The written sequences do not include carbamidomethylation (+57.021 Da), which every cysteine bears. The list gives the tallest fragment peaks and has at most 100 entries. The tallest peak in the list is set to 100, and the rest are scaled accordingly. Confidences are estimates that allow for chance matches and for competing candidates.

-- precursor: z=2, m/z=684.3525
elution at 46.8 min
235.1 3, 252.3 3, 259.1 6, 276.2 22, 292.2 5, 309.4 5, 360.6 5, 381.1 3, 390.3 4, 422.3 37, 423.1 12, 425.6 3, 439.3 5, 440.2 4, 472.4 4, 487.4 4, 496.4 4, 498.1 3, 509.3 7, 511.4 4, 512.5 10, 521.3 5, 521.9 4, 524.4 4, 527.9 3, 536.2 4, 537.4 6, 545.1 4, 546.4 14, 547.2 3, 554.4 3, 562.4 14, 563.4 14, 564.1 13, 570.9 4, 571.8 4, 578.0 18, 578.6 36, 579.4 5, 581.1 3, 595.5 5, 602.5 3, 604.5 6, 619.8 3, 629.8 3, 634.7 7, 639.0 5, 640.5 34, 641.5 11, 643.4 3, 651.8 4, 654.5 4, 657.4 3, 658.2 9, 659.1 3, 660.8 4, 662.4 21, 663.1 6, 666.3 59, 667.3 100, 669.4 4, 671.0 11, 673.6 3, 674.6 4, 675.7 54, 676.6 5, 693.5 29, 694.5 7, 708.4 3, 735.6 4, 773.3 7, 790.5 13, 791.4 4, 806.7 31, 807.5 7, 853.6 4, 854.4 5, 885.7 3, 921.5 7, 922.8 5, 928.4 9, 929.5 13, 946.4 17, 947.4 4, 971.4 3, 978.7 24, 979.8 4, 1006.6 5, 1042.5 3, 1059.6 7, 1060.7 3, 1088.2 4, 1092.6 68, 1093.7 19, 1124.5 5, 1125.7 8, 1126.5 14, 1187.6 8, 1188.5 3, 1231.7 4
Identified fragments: 276.2 [b2], 309.4 [y2], 390.3 [b3], 422.3 [y3], 423.1 [y3+i], 562.4 [b5], 578.6 [y5], 579.4 [y5+i], 657.4 [b6-18], 675.7 [precursor-18(2+)], 693.5 [y6], 694.5 [y6+i], 773.3 [b7-17], 790.5 [b7], 791.4 [b7+i], 806.7 [y7], 807.5 [y7+i], 928.4 [b9-18], 929.5 [b9-17], 946.4 [b9], 947.4 [b9+i], 978.7 [y9], 979.8 [y9+i], 1042.5 [b10-17], 1059.6 [b10], 1060.7 [b10+i], 1092.6 [y10], 1093.7 [y10+i], 1187.6 [b11], 1188.5 [b11+i]
Proposed peptide: FQNGDIDGVLQR(+6) [almost certain, 99%]
PTMs: a heavy SILAC label on R12; Chemical formula: C52[13C]6H92N18O20; Protein match: Mitochondrial 10-formyltetrahydrofolate dehydrogenase (Aldh1l2, Q8K009)

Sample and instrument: The material is from Mus musculus. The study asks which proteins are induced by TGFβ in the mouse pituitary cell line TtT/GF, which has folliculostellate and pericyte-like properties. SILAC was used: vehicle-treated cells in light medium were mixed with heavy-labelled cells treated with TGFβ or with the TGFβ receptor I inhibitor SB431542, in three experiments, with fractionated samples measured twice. Sample conditions: strain: TtT/GF; material: cultured cells; silac mix: vehicle (light) and TGFβ (heavy); fraction: fraction 2. Digest: trypsin. Spectra from LTQ Orbitrap. Fragments were measured at unit resolution, so match them within 0.5 m/z.